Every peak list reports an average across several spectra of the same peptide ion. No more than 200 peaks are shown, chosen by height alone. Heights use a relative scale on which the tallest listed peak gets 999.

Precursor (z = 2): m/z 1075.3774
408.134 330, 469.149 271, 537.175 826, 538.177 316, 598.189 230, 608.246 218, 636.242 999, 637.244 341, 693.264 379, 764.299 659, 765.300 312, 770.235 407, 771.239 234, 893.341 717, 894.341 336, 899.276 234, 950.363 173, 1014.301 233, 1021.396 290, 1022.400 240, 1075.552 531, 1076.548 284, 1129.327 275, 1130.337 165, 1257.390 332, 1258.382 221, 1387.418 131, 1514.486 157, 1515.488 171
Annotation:
469.149 y4
598.189 y5
770.235 y7
899.276 y8
1014.301 y9
1129.327 y10
1257.390 y12
1514.486 y15
408.134 b3
537.175 b4
636.242 b5
693.264 b6
764.299 b7
893.341 b8
950.363 b9
1021.396 b10
608.246 a5
538.177 b4 iso1
637.244 b5 iso1
765.300 b7 iso1
771.239 y7 iso1
894.341 b8 iso1
1022.400 b10 iso1
1130.337 y10 iso1
1258.382 y12 iso1
1515.488 y15 iso1
Candidate peptides:
  DYEEVGAEGADDEGDEGDDY 99%
Monoisotopic mass: 2148.7403 Da; Matched intensity: 91%; Cleavages seen: 13 of 19; Order taken from the database: D1-E3, G14-D15, G17-Y20

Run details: The sample was sourced from Zea mays. Fragmentation was carried out by CID.